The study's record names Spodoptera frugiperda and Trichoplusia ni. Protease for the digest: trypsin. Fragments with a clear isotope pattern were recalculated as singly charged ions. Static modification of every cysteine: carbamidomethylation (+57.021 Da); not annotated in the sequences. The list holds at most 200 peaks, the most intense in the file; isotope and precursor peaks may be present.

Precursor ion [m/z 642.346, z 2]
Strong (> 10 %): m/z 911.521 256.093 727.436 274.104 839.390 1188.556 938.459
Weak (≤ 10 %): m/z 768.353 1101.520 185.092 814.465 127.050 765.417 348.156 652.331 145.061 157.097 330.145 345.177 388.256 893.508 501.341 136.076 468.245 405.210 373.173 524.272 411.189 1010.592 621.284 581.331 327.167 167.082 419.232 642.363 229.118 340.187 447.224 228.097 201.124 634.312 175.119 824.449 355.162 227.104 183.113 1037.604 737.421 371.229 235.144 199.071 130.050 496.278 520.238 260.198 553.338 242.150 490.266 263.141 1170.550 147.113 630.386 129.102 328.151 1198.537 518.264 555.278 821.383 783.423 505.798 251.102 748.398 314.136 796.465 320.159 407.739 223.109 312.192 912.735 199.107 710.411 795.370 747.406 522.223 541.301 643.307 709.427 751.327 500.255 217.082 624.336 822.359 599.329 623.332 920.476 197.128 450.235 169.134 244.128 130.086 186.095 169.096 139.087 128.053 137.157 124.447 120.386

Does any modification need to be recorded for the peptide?
No, nothing to report.

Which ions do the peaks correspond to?
| m/z | ion |
|---|---|
| 147.113 | y1 |
| 260.198 | y2 |
| 388.256 | y3 |
| 501.341 | y4 |
| 630.386 | y5 |
| 727.436 | y6 |
| 814.465 | y7 |
| 407.739 | y7²⁺ |
| 911.521 | y8 |
| 1010.592 | y9 |
| 505.798 | y9²⁺ |
| 145.061 | b2 |
| 274.104 | b3 |
| 373.173 | b4 |
| 129.102 | y1-H2O |
| 130.086 | y1-NH3 |
| 371.229 | y3-NH3 |
| 709.427 | y6-H2O |
| 710.411 | y6-NH3 |
| 796.465 | y7-H2O |
| 893.508 | y8-H2O |
| 127.050 | b2-H2O |
| 256.093 | b3-H2O |
| 355.162 | b4-H2O |
| 345.177 | a4 |
| 157.097 | internal-PS-CO |
| 167.082 | internal-PS-H2O |
| 169.134 | internal-VP-CO |
| 185.092 | internal-PS |
| 197.128 | internal-VP |
| 199.071 | internal-SE-H2O |
| 199.107 | internal-PE-CO |
| 201.124 | internal-EV-CO |
| 217.082 | internal-SE |
| 227.104 | internal-PE |
| 229.118 | internal-EV |
| 242.150 | internal-IQ |
| 314.136 | internal-SPE |
| 340.187 | internal-PEI |
| 411.189 | internal-PSPE |
| 468.245 | internal-PEIQ |
| 524.272 | internal-PSPEI |
| 581.331 | internal-PEIQL |
| 652.331 | internal-PSPEIQ |
| 128.053 | b2-H2O isotope |
| 186.095 | internal-PS isotope |

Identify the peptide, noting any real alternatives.
GSEVPSPEIQLK
Assignment confidence: high, 99%

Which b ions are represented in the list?
b2, b3 and b4.

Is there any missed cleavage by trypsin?
Zero.

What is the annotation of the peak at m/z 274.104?
The peak at m/z 274.104 belongs to b3, i.e. the first 3 residues (GSE), charge 1+.

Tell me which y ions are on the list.
y1, y2, y3, y4, y5, y6, y7, y8 and y9.